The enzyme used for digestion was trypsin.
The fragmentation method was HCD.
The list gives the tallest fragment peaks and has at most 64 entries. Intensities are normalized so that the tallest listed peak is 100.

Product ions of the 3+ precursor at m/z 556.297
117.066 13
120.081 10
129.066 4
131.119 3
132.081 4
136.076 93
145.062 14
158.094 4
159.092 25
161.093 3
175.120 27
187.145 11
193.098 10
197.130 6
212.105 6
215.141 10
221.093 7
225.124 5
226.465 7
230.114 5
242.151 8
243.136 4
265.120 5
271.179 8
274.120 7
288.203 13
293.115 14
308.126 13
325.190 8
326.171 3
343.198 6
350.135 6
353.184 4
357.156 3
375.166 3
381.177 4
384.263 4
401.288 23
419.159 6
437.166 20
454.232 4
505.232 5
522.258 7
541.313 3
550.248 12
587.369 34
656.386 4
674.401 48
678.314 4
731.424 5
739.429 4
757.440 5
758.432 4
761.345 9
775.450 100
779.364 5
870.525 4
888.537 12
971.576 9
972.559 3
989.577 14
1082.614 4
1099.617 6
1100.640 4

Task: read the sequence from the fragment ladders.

For the precursor at m/z 556.297 in charge state 3+, the neutral mass is 1665.869 Da.

Starting from water plus a proton (19.018), the y series reads from the C-terminus:
y1 175.120: +156.102 = R
y2 288.203: +113.083 = L/I
y3 401.288: +113.085 = L/I
y4 587.369: +186.081 = W
y5 674.401: +87.032 = S
y6 775.450: +101.049 = T
y7 888.537: +113.087 = L/I
y8 989.577: +101.040 = T
Intact peptide (MH+) less the final y ion: 677.30 = a gap of unknown composition

The b-ion series, read from the N-terminus, with a start of 1.007 (one proton):
b2 145.062: +144.055 = a gap that fits G + S (order open)
b3 308.126: +163.064 = Y
b4 437.166: +129.040 = E
b5 550.248: +113.082 = L/I
b6 678.314: +128.066 = Q
b7 779.364: +101.050 = T

These steps get as far as [144.055 Da]YELQTLTSWLLR, leaving the gaps open. L is written for L/I.

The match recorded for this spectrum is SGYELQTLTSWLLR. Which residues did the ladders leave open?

Gap 144.055 -> SG (144.053)
Total: 1665.873 Da calculated, 1665.869 Da from the precursor.

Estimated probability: 0.99
Annotation: 117.07 -> a2; 136.08 -> immonium Y; 145.06 -> b2; 158.09 -> y1-NH3; 159.09 -> immonium W; 175.12 -> y1; 187.15 -> int. TL-CO; 193.10 -> int. GY-CO; 197.13 -> int. TL-H2O; 212.11 -> int. QT-H2O; 215.14 -> int. TL; 221.09 -> int. GY; 225.12 -> int. EL-H2O; 230.11 -> int. QT; 242.15 -> int. LQ; 243.14 -> int. EL; 265.12 -> int. YE-CO; 271.18 -> y2-NH3; 274.12 -> int. SW; 288.20 -> y2; 293.12 -> int. YE; 308.13 -> b3; 325.19 -> int. LQT-H2O; 343.20 -> int. LQT; 350.14 -> int. GYE; 357.16 -> int. TSW-H2O; 375.17 -> int. TSW; 384.26 -> y3-NH3; 401.29 -> y3; 419.16 -> b4-H2O; 437.17 -> b4; 522.26 -> a5; 550.25 -> b5; 587.37 -> y4; 656.39 -> y5-H2O; 674.40 -> y5; 678.31 -> b6; 757.44 -> y6-H2O; 758.43 -> y6-NH3; 761.35 -> b7-H2O; 775.45 -> y6; 779.36 -> b7; 870.53 -> y7-H2O; 888.54 -> y7; 971.58 -> y8-H2O; 972.56 -> y8-NH3; 989.58 -> y8; 1099.62 -> y9-H2O